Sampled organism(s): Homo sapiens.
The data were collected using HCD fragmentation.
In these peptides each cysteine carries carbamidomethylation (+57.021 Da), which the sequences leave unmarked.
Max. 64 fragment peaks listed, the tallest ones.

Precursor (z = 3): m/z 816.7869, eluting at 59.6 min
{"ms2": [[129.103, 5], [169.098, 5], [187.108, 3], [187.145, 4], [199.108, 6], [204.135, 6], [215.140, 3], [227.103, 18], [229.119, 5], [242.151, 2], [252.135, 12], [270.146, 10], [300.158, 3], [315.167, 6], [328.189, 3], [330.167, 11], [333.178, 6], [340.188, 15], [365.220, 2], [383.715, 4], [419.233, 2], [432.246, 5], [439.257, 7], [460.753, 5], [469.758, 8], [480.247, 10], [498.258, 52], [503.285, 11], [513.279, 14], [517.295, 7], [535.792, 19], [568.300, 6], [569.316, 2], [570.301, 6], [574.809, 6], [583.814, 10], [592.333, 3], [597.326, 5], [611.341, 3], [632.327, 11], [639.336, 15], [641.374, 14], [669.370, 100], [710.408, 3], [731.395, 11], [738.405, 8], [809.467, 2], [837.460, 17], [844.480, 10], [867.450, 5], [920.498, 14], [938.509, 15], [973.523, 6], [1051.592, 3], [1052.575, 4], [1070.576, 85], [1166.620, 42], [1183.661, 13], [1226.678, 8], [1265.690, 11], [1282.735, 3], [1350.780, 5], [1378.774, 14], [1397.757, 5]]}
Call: RQLDGVPATIDVLPEIVEAVEGK (0.99)
Formula: C108H182N28O36
Mass error: +4.8 ppm
Bonds covered: 18 of 22
Taxon: Homo sapiens
Neutral mass: 2447.339 Da
What each peak is: 204.135 [y2] | 333.178 [y3] | 432.246 [y4] | 503.285 [y5] | 632.327 [y6] | 731.395 [y7] | 844.480 [y8] | 973.523 [y9] | 1070.576 [y10] | 535.792 [y10 2+] | 1183.661 [y11] | 592.333 [y11 2+] | 1282.735 [y12] | 1397.757 [y13] | 513.279 [b4] | 570.301 [b5] | 669.370 [b6] | 383.715 [b7 2+] | 837.460 [b8] | 419.233 [b8 2+] | 938.509 [b9] | 469.758 [b9 2+] | 1051.592 [b10] | 1166.620 [b11] | 583.814 [b11 2+] | 1265.690 [b12] | 1378.774 [b13] | 129.103 [y1-H2O] | 187.108 [y2-NH3] | 315.167 [y3-H2O] | 1052.575 [y10-H2O] | 920.498 [b9-H2O] | 460.753 [b9-H2O 2+] | 517.295 [b10-H2O 2+] | 574.809 [b11-H2O 2+] | 641.374 [a6] | 809.467 [a8] | 1350.780 [a13] | 169.098 [int PA] | 187.145 [int TI-CO] | 199.108 [int PE-CO] | 215.140 [int TI] | 227.103 [int PE] | 229.119 [int LD] | 242.151 [int QL] | 252.135 [int PAT-H2O] | 270.146 [int PAT] | 300.158 [int VEA] | 328.189 [int IDV] | 330.167 [int TID] | 340.188 [int LPE] | 439.257 [int VLPE] | 498.258 [int PATID] | 568.300 [int PEIVE] | 597.326 [int PATIDV] | 639.336 [int PEIVEA]